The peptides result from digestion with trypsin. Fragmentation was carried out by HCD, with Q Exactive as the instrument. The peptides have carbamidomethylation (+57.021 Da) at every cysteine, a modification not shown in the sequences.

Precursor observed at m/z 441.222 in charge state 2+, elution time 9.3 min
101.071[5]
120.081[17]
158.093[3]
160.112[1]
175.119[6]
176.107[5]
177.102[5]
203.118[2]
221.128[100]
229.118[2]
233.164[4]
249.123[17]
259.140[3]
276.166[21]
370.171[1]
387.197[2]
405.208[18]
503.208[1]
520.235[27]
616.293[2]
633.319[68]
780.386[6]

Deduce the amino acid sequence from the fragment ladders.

Given a precursor m/z of 441.222 and a charge of 2+, the neutral mass equals 880.429 Da.

y ions read from the C-terminal end; the starting point is water plus a proton (19.018):
y1 175.119: +156.101 = R
y2 276.166: +101.047 = T
y3 405.208: +129.042 = E
y4 520.235: +115.027 = D
y5 633.319: +113.084 = L/I
y6 780.386: +147.067 = F
From the end of the y ladder to the whole peptide (MH+): 101.05 = T

matched_peptide = TFLDETR; calculated_mass = 880.429 Da. Telling L from I takes more than these masses.

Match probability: 0.99
Fragment ions: 120.081 = imm(F); 158.093 = y1-NH3; 175.119 = y1; 221.128 = a2; 229.118 = int. LD; 249.123 = b2; 259.140 = y2-NH3; 276.166 = y2; 387.197 = y3-H2O; 405.208 = y3; 503.208 = y4-NH3; 520.235 = y4; 616.293 = y5-NH3; 633.319 = y5; 780.386 = y6